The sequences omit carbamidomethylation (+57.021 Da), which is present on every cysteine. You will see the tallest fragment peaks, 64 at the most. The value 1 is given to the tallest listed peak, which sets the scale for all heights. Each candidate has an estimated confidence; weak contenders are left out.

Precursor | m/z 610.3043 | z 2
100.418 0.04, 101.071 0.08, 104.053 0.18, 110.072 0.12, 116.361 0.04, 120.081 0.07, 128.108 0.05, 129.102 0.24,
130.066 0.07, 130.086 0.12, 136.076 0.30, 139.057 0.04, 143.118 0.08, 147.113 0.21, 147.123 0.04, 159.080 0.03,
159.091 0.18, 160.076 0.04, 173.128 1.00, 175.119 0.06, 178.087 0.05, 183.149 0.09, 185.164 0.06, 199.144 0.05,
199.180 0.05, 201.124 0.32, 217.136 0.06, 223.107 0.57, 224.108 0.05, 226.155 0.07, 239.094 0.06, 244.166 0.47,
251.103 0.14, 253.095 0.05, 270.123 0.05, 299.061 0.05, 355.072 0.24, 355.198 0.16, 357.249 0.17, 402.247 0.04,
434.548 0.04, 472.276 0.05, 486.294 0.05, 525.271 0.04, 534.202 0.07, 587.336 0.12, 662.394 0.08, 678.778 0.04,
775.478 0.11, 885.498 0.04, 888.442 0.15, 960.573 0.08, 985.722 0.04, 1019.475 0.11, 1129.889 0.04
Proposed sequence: SLMDWTIEPK
How sure: 99%
Also possible: none found
Modifications: none; Monoisotopic mass: 1218.5955 Da; Precursor mass error: -1.2 ppm; Intensity explained: 50%; Cleavages seen: 6 of 9; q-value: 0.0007; Protein: FXYD domain-containing ion transport regulator (fxyd5a, B0S4R9); Location: 110-119; Neutral mass: 1218.594 Da
Explained peaks: 147.113 y1 | 244.166 y2 | 486.294 y4 | 587.336 y5 | 888.442 y7 | 1019.475 y8 | 201.124 b2 | 129.102 y1-18 | 130.086 y1-17 | 226.155 y2-18 | 355.198 y3-18 | 173.128 a2 | 534.202 MDWT internal | 104.053 immonium M | 159.091 immonium W

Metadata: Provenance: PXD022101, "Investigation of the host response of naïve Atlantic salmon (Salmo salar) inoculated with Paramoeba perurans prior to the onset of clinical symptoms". Organism: Salmo salar. Naive Atlantic salmon were challenged with the amoeba Paramoeba perurans, the cause of amoebic gill disease, and gill and serum were sampled from unchallenged controls and at 2, 3, 4, 7, 9, 11 and 14 days post-inoculation (four fish per timepoint). Label-free proteomics compared each timepoint with naive controls to characterise the early host immune response. This deposit holds serum runs only. Serum diluted in Tris/SDS buffer, reduced with DTT, FASP clean-up, iodoacetamide alkylation, trypsin digestion, C18 StageTip desalting; 60 min C18 nanoLC gradient, Q Exactive data-dependent top-12 HCD, label-free. The proteins had been digested by trypsin. Spectra from Q Exactive, fragmentation method HCD.